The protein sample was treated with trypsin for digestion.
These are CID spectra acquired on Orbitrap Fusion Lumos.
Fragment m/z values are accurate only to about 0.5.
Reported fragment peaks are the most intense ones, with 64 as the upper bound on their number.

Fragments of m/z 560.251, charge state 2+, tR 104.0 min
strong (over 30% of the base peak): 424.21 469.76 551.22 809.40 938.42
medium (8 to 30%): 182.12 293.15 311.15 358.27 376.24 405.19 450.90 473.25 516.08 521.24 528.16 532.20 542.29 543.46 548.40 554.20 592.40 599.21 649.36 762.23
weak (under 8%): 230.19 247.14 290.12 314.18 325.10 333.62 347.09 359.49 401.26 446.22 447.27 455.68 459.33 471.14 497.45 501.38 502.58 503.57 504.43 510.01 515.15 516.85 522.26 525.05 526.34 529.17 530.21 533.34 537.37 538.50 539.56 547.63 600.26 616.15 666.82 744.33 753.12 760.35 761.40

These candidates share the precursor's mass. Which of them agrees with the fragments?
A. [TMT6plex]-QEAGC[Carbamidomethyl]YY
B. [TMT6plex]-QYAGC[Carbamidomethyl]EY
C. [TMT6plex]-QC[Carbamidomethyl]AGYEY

B fits best. b and y ions matched: 4 for A, 12 for B and 6 for C.

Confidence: almost certain, 99%
Ion assignments:
- y1, 182.12
- y2, 311.15
- y3, 471.14
- y4, 528.16
- y5, 599.21
- y6, 762.23
- b1, 358.27
- b2, 521.24
- b3, 592.40
- b4, 649.36
- b5, 809.40
- b6, 938.42
- y2-H2O, 293.15
- y6-H2O, 744.33
- p-H2O^2+, 551.22
- b2 M+1, 522.26
- y4 M+1, 529.17
- y5 M+1, 600.26